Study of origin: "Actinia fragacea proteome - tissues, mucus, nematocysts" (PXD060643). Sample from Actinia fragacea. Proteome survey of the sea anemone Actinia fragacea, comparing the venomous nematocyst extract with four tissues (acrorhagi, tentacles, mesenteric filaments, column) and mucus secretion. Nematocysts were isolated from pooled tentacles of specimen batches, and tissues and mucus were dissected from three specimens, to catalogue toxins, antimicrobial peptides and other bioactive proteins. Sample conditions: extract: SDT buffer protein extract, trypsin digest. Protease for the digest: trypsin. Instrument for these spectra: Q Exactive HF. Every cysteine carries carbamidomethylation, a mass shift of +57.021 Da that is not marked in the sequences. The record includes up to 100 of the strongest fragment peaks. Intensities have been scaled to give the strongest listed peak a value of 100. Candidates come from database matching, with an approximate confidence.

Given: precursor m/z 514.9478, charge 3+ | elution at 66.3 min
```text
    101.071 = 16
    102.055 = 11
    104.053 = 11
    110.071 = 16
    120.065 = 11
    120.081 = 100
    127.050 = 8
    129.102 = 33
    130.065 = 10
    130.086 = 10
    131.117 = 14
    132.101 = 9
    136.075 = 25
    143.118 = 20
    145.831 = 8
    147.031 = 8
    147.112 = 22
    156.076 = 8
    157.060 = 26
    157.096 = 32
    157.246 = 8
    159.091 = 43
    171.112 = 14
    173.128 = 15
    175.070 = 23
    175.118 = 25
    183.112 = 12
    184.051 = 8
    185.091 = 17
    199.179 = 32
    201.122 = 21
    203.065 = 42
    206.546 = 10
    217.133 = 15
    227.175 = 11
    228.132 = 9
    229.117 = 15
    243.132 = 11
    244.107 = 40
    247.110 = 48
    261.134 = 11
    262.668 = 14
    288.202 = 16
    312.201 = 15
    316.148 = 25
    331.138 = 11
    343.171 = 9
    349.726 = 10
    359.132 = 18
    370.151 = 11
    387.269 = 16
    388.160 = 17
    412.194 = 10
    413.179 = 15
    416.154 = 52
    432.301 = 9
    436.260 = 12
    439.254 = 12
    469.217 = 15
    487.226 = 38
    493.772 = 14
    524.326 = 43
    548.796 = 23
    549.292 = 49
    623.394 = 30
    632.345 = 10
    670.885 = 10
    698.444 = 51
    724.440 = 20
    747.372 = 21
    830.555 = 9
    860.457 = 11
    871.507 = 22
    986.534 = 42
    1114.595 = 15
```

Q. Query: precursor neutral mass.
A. First m/z − 1.00728, then × 3: 1541.822 Da.

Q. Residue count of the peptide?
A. Number of residues: 13.

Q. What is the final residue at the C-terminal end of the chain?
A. The residue is arginine (R).

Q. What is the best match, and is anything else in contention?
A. SDLLQDFTVHVLR (0.99)

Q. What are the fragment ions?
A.
y(1) +R	175.118
y(2) +L	288.202
y(3) +V	387.269
y(4) +H	524.326
y(4)(2+)	262.668
y(5) +V	623.394
y(5)(2+)	312.201
y(6) +T	724.440
y(7) +F	871.507
y(7)(2+)	436.260
y(8) +D	986.534
y(8)(2+)	493.772
y(9) +Q	1114.595
y(11)(2+) +LL	670.885
b(2) +SD	203.065
b(3) +L	316.148
y(9)-H2O(2+)	548.796
y(9)-NH3(2+)	549.292
a(2)	175.070
Q immonium	101.071
H immonium	110.071
F immonium	120.081

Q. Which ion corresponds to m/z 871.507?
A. Ion y(7) is the peak at m/z 871.507: the last 7 residues (FTVHVLR), charge 1+.

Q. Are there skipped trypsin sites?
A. Missed sites: 0.

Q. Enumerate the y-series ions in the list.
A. y1, y2, y3, y4, y5, y6, y7, y8, y9 and y11.